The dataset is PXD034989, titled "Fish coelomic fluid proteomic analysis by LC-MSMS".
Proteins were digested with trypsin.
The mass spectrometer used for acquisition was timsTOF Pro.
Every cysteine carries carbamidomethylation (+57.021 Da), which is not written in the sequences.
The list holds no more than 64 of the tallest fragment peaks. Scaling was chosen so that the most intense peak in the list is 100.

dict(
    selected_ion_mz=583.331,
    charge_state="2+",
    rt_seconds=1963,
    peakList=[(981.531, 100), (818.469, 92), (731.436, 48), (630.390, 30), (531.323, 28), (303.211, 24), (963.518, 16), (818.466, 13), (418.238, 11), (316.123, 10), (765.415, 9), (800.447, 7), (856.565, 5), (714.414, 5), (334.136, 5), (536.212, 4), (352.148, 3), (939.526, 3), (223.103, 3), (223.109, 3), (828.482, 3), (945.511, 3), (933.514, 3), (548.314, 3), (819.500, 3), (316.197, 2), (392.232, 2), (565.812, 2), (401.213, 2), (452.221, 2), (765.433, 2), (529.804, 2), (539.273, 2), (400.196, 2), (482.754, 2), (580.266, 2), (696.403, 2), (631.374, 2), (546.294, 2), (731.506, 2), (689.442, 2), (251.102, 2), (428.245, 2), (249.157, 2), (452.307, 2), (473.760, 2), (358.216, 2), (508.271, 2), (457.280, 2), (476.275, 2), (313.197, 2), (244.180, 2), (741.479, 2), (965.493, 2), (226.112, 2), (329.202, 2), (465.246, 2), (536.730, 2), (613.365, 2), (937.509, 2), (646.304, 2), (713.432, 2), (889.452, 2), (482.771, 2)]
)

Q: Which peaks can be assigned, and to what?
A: 303.211 (y2) | 418.238 (y3) | 531.323 (y4) | 630.390 (y5) | 731.436 (y6) | 818.469 (y7) | 981.531 (y8) | 401.213 (y3-NH3) | 613.365 (y5-NH3) | 713.432 (y6-H2O) | 714.414 (y6-NH3) | 963.518 (y8-H2O) | 482.754 (y8-NH3++) | 251.102 (internal YS) | 334.136 (internal YST-H2O) | 352.148 (internal YST)

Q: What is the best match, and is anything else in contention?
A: AIYSTVLDKR (high, 99%)

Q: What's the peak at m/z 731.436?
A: m/z 731.436 is labelled y6, which refers to the last 6 residues (TVLDKR), charge 1+.

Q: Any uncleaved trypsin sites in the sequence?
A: n = 1; after K9.

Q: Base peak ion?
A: Identity of m/z 981.531: y8 - the last 8 residues (YSTVLDKR), charge 1+.